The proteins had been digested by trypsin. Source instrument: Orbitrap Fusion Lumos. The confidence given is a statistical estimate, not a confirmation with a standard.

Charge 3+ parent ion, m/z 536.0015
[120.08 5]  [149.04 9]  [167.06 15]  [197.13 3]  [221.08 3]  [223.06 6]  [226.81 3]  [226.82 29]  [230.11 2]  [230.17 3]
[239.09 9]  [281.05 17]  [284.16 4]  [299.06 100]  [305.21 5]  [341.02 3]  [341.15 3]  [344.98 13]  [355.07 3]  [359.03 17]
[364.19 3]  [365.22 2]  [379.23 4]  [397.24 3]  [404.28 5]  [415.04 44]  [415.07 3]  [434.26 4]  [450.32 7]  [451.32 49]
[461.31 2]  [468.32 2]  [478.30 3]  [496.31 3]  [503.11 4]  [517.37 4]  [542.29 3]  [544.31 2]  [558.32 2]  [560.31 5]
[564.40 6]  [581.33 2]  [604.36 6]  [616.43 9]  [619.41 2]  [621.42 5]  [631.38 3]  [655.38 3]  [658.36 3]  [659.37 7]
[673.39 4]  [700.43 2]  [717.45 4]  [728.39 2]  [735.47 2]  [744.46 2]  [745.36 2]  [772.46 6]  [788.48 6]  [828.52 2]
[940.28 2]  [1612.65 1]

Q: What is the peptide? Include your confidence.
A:
  VPVSIYLVNGIK(+304.21) (0.99)

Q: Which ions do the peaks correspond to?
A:
- y_1, 451.32
- y_2, 564.40
- y_3, 621.42
- y_4, 735.47
- b_2, 197.13
- b_5, 496.31
- b_6, 659.37
- b_7, 772.46
- b_4-H2O, 365.22
- b_5-H2O, 478.30
- a_5, 468.32
- a_6, 631.38
- a_7, 744.46
- tag ion, 305.21